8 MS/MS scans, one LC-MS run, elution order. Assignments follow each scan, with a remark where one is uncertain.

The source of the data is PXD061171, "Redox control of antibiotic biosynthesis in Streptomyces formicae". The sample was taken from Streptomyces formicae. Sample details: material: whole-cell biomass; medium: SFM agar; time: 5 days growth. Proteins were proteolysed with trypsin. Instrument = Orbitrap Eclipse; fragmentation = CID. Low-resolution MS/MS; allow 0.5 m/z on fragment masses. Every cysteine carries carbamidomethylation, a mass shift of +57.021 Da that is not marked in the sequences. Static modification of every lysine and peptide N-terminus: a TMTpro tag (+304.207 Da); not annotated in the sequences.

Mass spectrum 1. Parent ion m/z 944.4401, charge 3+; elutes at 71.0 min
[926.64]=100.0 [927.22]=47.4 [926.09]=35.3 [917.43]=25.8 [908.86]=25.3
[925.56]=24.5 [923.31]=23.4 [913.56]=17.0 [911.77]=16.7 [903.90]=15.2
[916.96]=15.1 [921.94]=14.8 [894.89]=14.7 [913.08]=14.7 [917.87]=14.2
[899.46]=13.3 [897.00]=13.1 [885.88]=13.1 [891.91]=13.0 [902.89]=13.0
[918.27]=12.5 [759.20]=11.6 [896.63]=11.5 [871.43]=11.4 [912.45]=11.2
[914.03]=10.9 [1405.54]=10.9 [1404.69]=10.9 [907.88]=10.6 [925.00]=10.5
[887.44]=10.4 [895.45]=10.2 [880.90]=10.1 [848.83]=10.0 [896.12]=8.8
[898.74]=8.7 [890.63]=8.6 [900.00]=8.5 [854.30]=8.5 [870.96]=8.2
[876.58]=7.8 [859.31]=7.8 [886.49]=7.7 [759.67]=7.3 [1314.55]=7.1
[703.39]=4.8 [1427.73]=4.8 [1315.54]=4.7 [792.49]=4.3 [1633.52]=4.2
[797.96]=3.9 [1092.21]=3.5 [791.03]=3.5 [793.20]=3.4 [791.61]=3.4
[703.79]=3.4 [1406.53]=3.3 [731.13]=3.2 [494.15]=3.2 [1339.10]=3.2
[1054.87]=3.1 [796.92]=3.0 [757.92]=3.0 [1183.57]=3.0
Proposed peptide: M[Oxidation]GEAYDIVDIPDTHTEAADEYR
Reliability: 60%
Assigned peaks: 1404.69: y12+; 759.20: y13++; 923.31: y16++; 1314.55: b9+; 1427.73: b10+; 870.96: b13++; 1054.87: b16++; 854.30: b5-H2O+; 1315.54: b9+ isotope; 1405.54: y12+ isotope

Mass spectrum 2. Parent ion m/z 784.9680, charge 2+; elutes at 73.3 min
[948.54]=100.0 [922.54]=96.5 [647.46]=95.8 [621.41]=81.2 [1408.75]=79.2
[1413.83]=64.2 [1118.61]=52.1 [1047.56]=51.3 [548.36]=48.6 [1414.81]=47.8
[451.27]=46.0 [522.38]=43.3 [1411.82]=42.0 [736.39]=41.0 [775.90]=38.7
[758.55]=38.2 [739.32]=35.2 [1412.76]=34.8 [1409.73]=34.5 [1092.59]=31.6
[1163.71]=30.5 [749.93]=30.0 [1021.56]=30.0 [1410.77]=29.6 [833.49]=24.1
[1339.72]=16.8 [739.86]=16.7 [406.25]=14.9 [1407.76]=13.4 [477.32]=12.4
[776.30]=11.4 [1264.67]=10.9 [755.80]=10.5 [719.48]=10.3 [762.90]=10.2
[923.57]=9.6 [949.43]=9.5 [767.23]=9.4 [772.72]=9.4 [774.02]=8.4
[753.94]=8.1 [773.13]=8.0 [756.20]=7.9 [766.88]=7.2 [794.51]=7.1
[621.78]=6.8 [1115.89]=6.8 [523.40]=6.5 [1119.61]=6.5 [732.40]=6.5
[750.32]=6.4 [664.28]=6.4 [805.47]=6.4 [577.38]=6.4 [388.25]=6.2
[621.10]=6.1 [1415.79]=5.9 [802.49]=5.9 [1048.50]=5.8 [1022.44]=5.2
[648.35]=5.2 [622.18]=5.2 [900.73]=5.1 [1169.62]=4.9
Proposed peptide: TAAVWDVAK
Reliability: 99%
Mass error: -0.3 ppm
Matched intensity: 57%
Source protein: Zinc carboxypeptidase (KY5_1872c, A0A291Q522)
Assigned peaks: 451.27: y1+; 522.38: y2+; 621.41: y3+; 736.39: y4+; 922.54: y5+; 1021.56: y6+; 1092.59: y7+; 1163.71: y8+; 406.25: b1+; 477.32: b2+; 548.36: b3+; 647.46: b4+; 833.49: b5+; 948.54: b6+; 1047.56: b7+; 1118.61: b8+; 719.48: y4-NH3+; 805.47: a5+; 775.90: parent-H2O++; 523.40: y2+ isotope; 648.35: b4+ isotope; 923.57: y5+ isotope; 949.43: b6+ isotope; 1022.44: y6+ isotope; 1048.50: b7+ isotope; 1119.61: b8+ isotope

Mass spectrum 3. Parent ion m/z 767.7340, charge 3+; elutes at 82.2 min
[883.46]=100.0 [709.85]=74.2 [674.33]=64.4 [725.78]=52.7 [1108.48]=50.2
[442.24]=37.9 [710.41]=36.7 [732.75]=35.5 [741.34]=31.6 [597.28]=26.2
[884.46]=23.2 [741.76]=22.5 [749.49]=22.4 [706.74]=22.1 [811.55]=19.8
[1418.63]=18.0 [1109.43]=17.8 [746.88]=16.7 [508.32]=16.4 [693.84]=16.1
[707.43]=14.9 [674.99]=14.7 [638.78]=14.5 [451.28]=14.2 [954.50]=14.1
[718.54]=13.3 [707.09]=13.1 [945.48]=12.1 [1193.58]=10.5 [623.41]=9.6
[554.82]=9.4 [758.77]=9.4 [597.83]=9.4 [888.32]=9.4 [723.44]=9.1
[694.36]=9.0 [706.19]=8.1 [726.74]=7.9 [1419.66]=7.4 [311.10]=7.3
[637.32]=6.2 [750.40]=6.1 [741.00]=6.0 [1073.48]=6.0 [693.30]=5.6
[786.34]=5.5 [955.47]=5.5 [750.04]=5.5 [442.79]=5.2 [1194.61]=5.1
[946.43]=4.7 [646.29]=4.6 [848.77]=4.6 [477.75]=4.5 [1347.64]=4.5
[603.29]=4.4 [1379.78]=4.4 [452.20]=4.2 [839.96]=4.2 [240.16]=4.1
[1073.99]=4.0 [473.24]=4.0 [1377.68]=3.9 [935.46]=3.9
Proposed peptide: AMYAFGYPAAAPYDGK
Reliability: 99%
Mass error: +0.2 ppm
Matched intensity: 64%
Source protein: Peptidase (KY5_7578c, A0A291QM55)
Assigned peaks: 451.28: y1+; 508.32: y2+; 623.41: y3+; 786.34: y4+; 883.46: y5+; 442.24: y5++; 954.50: y6+; 477.75: y6++; 1193.58: y9+; 597.28: y9++; 707.43: y11++; 741.34: b4+; 945.48: b6+; 473.24: b6++; 1108.48: b7+; 554.82: b7++; 603.29: b8++; 638.78: b9++; 1347.64: b10+; 674.33: b10++; 1418.63: b11+; 709.85: b11++; 758.77: b12++; 839.96: b13++; 723.44: b4-H2O+; 749.49: b12-H2O++; 888.32: b5+ or b14-H2O++; 452.20: y1+ isotope; 884.46: y5+ isotope; 946.43: b6+ isotope; 955.47: y6+ isotope; 1109.43: b7+ isotope; 1194.61: y9+ isotope; 1419.66: b11+ isotope

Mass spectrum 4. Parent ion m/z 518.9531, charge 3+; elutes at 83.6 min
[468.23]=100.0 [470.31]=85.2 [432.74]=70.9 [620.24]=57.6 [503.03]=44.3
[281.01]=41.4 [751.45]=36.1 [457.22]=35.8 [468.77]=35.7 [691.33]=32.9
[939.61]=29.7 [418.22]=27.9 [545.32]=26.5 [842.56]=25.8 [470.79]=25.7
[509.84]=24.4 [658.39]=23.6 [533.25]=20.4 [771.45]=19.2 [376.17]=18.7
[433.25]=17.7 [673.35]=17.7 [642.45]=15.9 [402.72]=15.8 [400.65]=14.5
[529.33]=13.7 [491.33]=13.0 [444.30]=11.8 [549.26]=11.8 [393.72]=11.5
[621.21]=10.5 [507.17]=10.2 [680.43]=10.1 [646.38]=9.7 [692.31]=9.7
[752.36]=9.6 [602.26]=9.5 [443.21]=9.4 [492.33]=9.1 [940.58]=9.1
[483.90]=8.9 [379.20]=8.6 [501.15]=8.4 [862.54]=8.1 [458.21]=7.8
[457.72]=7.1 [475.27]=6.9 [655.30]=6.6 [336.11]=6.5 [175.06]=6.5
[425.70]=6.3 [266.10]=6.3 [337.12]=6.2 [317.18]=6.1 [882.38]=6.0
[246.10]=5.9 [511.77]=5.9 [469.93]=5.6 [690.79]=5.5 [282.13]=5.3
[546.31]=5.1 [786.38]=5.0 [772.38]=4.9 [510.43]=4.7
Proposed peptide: DLFALASDTAAR
Reliability: 99%
Mass error: +0.0 ppm
Matched intensity: 45%
Source protein: Putative peptidase (KY5_7738, A0A291QML6)
Assigned peaks: 175.06: y1+; 246.10: y2+; 317.18: y3+; 418.22: y4+; 533.25: y5+; 620.24: y6+; 691.33: y7+; 402.72: y8++; 680.43: b3+; 751.45: b4+; 432.74: b5++; 468.23: b6++; 655.30: b10++; 690.79: b11++; 602.26: y6-H2O+; 673.35: y7-H2O+; 786.38: y8-H2O+; 393.72: y8-H2O++; 646.38: b10-H2O++; 503.03: b7-H2O++ or y10-H2O++; 621.21: y6+ isotope; 692.31: y7+ isotope; 752.36: b4+ isotope

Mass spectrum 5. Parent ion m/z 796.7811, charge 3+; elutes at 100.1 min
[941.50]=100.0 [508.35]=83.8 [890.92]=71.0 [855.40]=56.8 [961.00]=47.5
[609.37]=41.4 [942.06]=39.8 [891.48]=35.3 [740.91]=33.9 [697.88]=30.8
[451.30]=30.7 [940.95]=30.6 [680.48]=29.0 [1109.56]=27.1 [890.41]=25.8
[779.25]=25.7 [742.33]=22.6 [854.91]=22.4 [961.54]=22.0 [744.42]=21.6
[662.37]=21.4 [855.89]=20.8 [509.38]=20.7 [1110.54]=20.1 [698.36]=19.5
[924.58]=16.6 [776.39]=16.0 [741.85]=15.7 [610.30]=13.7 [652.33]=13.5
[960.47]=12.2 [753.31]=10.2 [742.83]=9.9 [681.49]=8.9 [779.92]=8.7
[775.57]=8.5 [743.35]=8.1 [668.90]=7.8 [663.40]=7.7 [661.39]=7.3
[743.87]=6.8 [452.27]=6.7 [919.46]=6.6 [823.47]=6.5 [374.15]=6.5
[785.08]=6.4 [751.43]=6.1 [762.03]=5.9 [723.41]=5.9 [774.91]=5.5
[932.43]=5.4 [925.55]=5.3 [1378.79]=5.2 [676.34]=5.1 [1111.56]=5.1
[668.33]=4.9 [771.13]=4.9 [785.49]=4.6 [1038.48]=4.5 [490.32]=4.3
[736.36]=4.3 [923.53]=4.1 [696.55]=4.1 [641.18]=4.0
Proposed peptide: EGLFTADAPEFLLATGK
Reliability: 99%
Mass error: -0.8 ppm
Matched intensity: 52%
Source protein: PNPLA domain-containing protein (KY5_6746c, A0A291QJW7)
Assigned peaks: 451.30: y1+; 508.35: y2+; 609.37: y3+; 680.48: y4+; 676.34: y10++; 751.43: b4+; 923.53: b6+; 1038.48: b7+; 1109.56: b8+; 668.33: b10++; 742.33: b11++; 855.40: b13++; 890.92: b14++; 941.50: b15++; 490.32: y2-H2O+; 662.37: y4-H2O+; 775.57: y5-H2O+; 776.39: y5-NH3+; 960.47: b16-H2O++; 723.41: a4+; 452.27: y1+ isotope; 509.38: y2+ isotope; 610.30: y3+ isotope; 681.49: y4+ isotope; 1110.54: b8+ isotope

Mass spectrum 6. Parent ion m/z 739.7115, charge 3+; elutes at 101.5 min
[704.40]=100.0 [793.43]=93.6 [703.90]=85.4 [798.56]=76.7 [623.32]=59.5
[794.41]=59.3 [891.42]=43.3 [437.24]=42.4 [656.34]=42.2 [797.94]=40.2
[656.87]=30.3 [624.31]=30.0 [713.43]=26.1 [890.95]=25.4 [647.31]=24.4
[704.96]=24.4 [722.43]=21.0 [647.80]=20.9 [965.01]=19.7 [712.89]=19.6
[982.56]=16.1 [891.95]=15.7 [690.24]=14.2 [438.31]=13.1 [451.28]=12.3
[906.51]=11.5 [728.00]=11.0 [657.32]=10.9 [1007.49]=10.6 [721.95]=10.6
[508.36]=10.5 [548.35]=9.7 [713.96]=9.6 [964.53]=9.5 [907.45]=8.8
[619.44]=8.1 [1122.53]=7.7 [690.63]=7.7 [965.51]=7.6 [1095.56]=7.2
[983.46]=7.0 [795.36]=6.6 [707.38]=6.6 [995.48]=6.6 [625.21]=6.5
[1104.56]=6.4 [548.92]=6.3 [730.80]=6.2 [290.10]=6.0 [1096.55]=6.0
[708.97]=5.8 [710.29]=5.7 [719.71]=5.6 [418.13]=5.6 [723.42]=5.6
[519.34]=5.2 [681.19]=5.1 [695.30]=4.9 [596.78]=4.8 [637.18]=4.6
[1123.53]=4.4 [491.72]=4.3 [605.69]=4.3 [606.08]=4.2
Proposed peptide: ITSCTDLDTLGLWFDR
Reliability: 99%
Mass error: +0.8 ppm
Matched intensity: 54%
Source protein: Transposase (putative) YhgA-like domain-containing protein (KY5_3642c, A0A291QA41)
Assigned peaks: 290.10: y2+; 437.24: y3+; 623.32: y4+; 793.43: y6+; 906.51: y7+; 1007.49: y8+; 1122.53: y9+; 418.13: b1+; 519.34: b2+; 982.56: b6+; 1095.56: b7+; 548.35: b7++; 656.34: b9++; 712.89: b10++; 797.94: b12++; 891.42: b13++; 1104.56: y9-H2O+; 596.78: b8-H2O++; 647.31: b9-H2O++; 703.90: b10-H2O++; 964.53: b14++ or b6-H2O+; 438.31: y3+ isotope; 624.31: y4+ isotope; 794.41: y6+ isotope; 983.46: b6+ isotope; 1096.55: b7+ isotope; 1123.53: y9+ isotope

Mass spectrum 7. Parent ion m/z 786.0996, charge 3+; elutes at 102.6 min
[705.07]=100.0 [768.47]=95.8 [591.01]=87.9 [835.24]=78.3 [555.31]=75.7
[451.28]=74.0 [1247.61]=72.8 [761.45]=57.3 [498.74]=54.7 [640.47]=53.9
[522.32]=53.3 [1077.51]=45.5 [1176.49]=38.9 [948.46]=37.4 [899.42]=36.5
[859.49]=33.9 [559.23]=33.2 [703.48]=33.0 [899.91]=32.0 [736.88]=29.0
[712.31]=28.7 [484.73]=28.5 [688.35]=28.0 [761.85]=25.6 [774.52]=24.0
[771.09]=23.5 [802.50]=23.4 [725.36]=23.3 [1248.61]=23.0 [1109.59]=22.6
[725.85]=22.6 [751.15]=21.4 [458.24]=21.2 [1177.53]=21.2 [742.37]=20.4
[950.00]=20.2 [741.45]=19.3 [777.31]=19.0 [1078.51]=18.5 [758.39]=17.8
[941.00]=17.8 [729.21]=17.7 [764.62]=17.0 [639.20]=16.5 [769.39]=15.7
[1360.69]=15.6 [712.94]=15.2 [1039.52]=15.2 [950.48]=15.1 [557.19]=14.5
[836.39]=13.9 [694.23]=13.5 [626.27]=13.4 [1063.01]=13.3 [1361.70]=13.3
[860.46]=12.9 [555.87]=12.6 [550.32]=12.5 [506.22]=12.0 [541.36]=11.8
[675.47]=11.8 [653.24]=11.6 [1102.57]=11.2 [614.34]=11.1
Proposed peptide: ELGVVGHLAVELFETPEGR
Reliability: 99%
Mass error: +0.5 ppm
Matched intensity: 58%
Source protein: N5-carboxyaminoimidazole ribonucleotide synthase (purK, A0A291Q8W7)
Assigned peaks: 458.24: y4+; 559.23: y5+; 688.35: y6+; 948.46: y8+; 1077.51: y9+; 1176.49: y10+; 1247.61: y11+; 1360.69: y12+; 703.48: b4+; 802.50: b5+; 859.49: b6+; 498.74: b7++; 1109.59: b8+; 555.31: b8++; 591.01: b9++; 640.47: b10++; 705.07: b11++; 761.45: b12++; 899.42: b14++; 950.00: b15++; 1063.01: b17++; 941.00: b15-H2O++; 774.52: a5+; 835.24: b13++ or y7+; 860.46: b6+ isotope; 1078.51: y9+ isotope; 1177.53: y10+ isotope; 1248.61: y11+ isotope; 1361.70: y12+ isotope

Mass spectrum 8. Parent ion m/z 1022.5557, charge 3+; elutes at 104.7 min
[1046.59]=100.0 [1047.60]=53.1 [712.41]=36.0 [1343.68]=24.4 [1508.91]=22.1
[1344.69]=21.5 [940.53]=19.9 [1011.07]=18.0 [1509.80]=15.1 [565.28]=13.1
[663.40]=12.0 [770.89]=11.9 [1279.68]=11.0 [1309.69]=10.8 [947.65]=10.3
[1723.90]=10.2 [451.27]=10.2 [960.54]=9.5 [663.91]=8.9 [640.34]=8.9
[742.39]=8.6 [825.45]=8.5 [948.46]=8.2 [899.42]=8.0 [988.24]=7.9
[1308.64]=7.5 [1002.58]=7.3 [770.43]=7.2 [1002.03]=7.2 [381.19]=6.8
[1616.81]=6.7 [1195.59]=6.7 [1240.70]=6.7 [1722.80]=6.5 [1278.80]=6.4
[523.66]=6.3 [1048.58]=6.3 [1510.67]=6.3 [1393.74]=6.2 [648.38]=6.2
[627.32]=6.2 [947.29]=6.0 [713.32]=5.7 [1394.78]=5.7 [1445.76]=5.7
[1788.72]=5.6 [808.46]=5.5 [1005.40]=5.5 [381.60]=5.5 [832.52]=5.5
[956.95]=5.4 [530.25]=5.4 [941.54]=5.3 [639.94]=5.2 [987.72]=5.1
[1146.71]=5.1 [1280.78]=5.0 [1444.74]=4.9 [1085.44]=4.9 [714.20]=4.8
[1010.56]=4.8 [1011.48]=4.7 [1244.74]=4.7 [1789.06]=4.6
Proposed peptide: DVEIADVPTVTIDDPLQDIFNK
Reliability: 99%
Mass error: -0.4 ppm
Matched intensity: 60%
Source protein: ABC-type quaternary amine transporter (KY5_3073, A0A291Q8P9)
Assigned peaks: 451.27: y1+; 565.28: y2+; 712.41: y3+; 825.45: y4+; 940.53: y5+; 1278.80: y8+; 640.34: y8++; 1393.74: y9+; 1508.91: y10+; 1722.80: y12+; 1010.56: y15++; 648.38: b3+; 832.52: b5+; 947.65: b6+; 1046.59: b7+; 1244.74: b9+; 1343.68: b10+; 1444.74: b11+; 808.46: y4-NH3+; 770.43: b12-H2O++; 713.32: y3+ isotope; 941.54: y5+ isotope; 1047.60: b7+ isotope; 1344.69: b10+ isotope; 1394.78: y9+ isotope; 1509.80: y10+ isotope